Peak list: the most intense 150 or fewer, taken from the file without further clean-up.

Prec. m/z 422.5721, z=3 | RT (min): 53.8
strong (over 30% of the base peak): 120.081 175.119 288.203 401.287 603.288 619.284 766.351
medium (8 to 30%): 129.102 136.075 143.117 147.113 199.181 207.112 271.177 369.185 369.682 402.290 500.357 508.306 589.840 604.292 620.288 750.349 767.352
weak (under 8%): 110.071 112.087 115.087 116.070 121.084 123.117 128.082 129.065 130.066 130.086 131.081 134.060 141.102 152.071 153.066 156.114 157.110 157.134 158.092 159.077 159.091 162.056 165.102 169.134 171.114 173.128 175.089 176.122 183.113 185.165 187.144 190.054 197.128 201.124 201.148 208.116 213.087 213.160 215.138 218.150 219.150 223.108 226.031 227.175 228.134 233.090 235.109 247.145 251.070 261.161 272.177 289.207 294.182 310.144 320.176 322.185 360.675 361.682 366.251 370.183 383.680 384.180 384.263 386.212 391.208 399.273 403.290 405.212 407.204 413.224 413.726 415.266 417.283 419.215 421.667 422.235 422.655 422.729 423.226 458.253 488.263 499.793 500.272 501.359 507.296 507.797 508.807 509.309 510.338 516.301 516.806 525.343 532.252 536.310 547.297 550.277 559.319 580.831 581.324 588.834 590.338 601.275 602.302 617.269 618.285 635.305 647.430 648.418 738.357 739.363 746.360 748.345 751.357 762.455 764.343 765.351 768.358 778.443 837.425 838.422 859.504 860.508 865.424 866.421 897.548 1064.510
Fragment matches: 175.119 (y1 +R), 288.203 (y2 +I), 401.287 (y3 +L), 201.148 (y3^2), 500.357 (y4 +V), 647.430 (y5 +F), 762.455 (y6 +D), 516.301 (y8^2 +RP(ox)), 589.840 (y9^2 +F), 235.109 (b2 +SF), 391.208 (b3 +R), 619.284 (b5 +P(ox)D), 310.144 (b5^2), 766.351 (b6 +F), 383.680 (b6^2), 865.424 (b7 +V), 157.110 (y1-H2O), 158.092 (y1-NH3), 271.177 (y2-NH3), 384.263 (y3-NH3), 507.296 (y8-H2O^2), 507.797 (y8-NH3^2), 580.831 (y9-H2O^2), 581.324 (y9-NH3^2), 601.275 (b5-H2O), 748.345 (b6-H2O), 207.112 (a2), 738.357 (a6), 837.425 (a7), 185.165 (internal-VL-CO), 199.181 (internal-LI-CO), 213.160 (internal-VL), 219.150 (internal-FV-CO), 227.175 (internal-LI), 247.145 (internal-FV), 532.252 (internal-FRP(ox)D), 112.087 (immonium R-NH3), 120.081 (immonium F), 121.084 (immonium F+i), 176.122 (y1+i), 208.116 (a2+i), 289.207 (y2+i), 384.180 (b6^2+i), 402.290 (y3+i), 403.290 (y3+2i), 501.359 (y4+i), 516.806 (y8^2+i), 590.338 (y9^2+i), 620.288 (b5+i), 739.363 (a6+i), 767.352 (b6+i), 768.358 (b6+2i), 838.422 (a7+i), 866.421 (b7+i)
Best match: SFRP(ox)DFVLIR
Est. probability: 40%
Next best: -

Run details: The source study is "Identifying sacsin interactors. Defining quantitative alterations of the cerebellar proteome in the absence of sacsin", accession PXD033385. Species in the dataset: Homo sapiens and Mus musculus. The sample: strain: C57BL/6; material: cerebellum; genotype: Sacs knockout; extract: whole tissue lysate (8 M urea); method: Orbitrap Exploris 480. The digest was prepared with trypsin. The technique used to fragment the peptides was HCD.